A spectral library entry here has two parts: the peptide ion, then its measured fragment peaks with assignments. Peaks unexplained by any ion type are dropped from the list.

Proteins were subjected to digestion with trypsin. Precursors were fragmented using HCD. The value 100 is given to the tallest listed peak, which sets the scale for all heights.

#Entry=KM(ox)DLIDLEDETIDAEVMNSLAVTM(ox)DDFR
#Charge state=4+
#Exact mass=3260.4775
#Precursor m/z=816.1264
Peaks
- 102.055, 17.8 "immonium E"
- 175.119, 19.1 "y1"
- 201.123, 23.3 "internal SL"
- 229.119, 24.5 "internal DL"
- 245.077, 22.2 "internal ED"
- 300.155, 13.9 "internal IDA"
- 316.114, 44.8 "internal DAE"
- 322.187, 61.6 "y2"
- 358.160, 13.7 "internal DLE"
- 400.665, 16.6 "y6++"
- 415.183, 24.9 "internal DAEV"
- 437.214, 14.6 "y3"
- 504.247, 19.5 "b4"
- 552.239, 24.4 "y4"
- 617.333, 43.9 "b5"
- 651.300, 16.8 "b11-H2O++"
- 699.278, 16.8 "y5"
- 732.359, 49.8 "b6"
- 736.326, 49.0 "y6-CH4SO"
- 800.323, 98.5 "y6"
- 835.394, 40.1 "y7-CH4SO"
- 845.445, 34.0 "b7"
- 899.391, 79.1 "y7"
- 906.429, 54.2 "y8-CH4SO"
- 970.429, 100.0 "y8"
- 974.482, 26.6 "b8"
- 1083.511, 22.8 "y9"
- 1089.510, 21.1 "b9"
- 1170.539, 17.2 "y10"
- 1218.552, 18.6 "b10"
- 1284.587, 22.0 "y11"
- 1301.590, 24.6 "b11-H2O"
- 1319.603, 14.8 "b11"
- 1415.629, 21.6 "y12"
Reliability: confident

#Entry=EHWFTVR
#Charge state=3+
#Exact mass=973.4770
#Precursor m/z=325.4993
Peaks
- 110.072, 17.3 "immonium H"
- 120.081, 75.6 "immonium F"
- 158.092, 17.2 "y1-NH3"
- 159.091, 21.4 "immonium W"
- 173.128, 24.7 "internal TV-CO"
- 175.119, 100.0 "y1"
- 201.123, 10.1 "internal TV"
- 249.098, 89.7 "b2-H2O"
- 257.160, 12.0 "y2-NH3"
- 267.109, 26.6 "b2"
- 274.187, 67.2 "y2"
- 357.224, 9.4 "y3-H2O"
- 375.235, 58.7 "y3"
- 423.224, 12.4 "y6++"
- 435.177, 16.2 "b3-H2O"
- 453.187, 23.3 "b3"
Reliability: confident

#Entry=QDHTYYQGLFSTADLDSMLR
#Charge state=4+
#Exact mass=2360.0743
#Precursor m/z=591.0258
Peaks
- 101.071, 7.4 "a1"
- 110.072, 6.7 "immonium H"
- 120.081, 100.0 "immonium F"
- 136.076, 66.0 "immonium Y"
- 158.093, 6.3 "y1-NH3"
- 175.119, 33.1 "y1"
- 189.087, 7.0 "internal ST"
- 207.113, 7.4 "internal FS-CO"
- 217.097, 6.8 "internal FS-H2O"
- 235.108, 6.8 "internal FS"
- 271.177, 6.4 "y2-NH3"
- 288.203, 16.9 "y2"
- 419.244, 12.5 "y3"
- 506.277, 65.4 "y4"
- 621.303, 78.7 "y5"
- 627.251, 6.9 "b5-H2O"
- 645.263, 14.2 "b5"
- 734.382, 36.8 "y6"
- 808.324, 12.5 "b6"
- 849.416, 41.4 "y7"
- 920.450, 7.3 "y8"
- 976.388, 12.4 "b8-NH3"
- 993.406, 30.0 "b8"
- 1106.492, 16.8 "b9"
Reliability: confident